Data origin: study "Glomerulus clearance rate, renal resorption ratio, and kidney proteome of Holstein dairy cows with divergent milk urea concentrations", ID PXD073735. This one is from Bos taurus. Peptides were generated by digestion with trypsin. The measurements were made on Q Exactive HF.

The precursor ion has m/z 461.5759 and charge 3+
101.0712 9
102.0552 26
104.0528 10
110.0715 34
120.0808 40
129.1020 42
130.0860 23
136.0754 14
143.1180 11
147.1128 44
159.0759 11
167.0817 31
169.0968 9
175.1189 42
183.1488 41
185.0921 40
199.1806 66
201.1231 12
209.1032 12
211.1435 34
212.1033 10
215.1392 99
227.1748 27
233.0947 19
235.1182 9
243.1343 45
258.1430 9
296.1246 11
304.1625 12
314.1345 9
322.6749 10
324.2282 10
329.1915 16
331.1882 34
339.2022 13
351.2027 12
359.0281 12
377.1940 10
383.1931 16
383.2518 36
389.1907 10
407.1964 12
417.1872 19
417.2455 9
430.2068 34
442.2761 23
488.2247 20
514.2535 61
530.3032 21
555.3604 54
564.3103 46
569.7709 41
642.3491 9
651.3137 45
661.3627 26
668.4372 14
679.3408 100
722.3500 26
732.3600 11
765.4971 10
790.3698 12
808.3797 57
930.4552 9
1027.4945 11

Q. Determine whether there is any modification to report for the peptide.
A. No.

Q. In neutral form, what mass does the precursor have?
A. Neutral mass: 1381.706 Da; formula: (m/z − 1.00728) × 3.

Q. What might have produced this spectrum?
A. ILEPAHAPFMEK
Estimated probability: 99%

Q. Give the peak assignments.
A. 102.0552 is imm. E, 104.0528 is imm. M, 110.0715 is imm. H, 120.0808 is imm. F, 129.1020 is y1-H2O, 130.0860 is y1-NH3, 147.1128 is y1, 199.1806 is a2, 227.1748 is b2, 258.1430 is y2-H2O, 331.1882 is b6²⁺, 377.1940 is internal PAHA, 389.1907 is y3-H2O, 407.1964 is y3, 430.2068 is y7²⁺, 514.2535 is y9²⁺, 569.7709 is y10-H2O²⁺, 651.3137 is y5, 661.3627 is b6, 722.3500 is y6, 930.4552 is y8, 1027.4945 is y9
Further peaks fit a co-eluting peptide: IEDFLER/2 at m/z 461.24, with 175.1189 is y1, 243.1343 is b2, 304.1625 is y2, 417.2455 is y3, 564.3103 is y4, 679.3408 is y5, 808.3797 is y6